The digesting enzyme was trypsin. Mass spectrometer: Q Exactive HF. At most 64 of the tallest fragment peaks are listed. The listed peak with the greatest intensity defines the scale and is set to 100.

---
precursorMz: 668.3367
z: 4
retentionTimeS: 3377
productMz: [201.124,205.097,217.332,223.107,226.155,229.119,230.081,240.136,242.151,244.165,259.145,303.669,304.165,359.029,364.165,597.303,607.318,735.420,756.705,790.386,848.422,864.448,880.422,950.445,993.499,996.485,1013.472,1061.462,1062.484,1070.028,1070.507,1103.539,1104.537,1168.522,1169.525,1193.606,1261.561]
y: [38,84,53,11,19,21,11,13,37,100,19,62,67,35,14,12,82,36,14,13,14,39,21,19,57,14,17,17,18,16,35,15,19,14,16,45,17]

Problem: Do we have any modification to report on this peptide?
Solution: No, there is none to report.

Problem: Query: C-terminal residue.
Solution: Lysine (K).

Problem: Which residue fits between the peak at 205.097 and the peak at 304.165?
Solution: A gap of 99.068 fits valine (V), residue mass 99.068.

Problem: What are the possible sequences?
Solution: {"FGVVEFDNDRNAISIEEKPEHPK": "confident"}

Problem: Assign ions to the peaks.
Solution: y2 at 244.165 | y5 at 607.318 | y6 at 735.420 | y7 at 864.448 | y8 at 993.499 | y10 at 1193.606 | y10++ at 597.303 | y17++ at 996.485 | y18++ at 1070.028 | y19+++ at 756.705 | b2 at 205.097 | b3 at 304.165 | y2-H2O at 226.155 | IS internal at 201.124 | VE internal at 229.119

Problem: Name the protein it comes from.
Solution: Glucose-1-phosphate thymidylyltransferase (rmlA, P95778), residues 143 to 165.

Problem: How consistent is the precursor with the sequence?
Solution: Computed m/z 668.3344, giving +3.4 ppm error.

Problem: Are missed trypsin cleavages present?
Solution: Missed cleavage count: 1; located after R10.

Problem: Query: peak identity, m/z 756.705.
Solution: The peak at m/z 756.705 is the ion y19+++, which here means the last 19 residues (EFDNDRNAISIEEKPEHPK), charge 3+.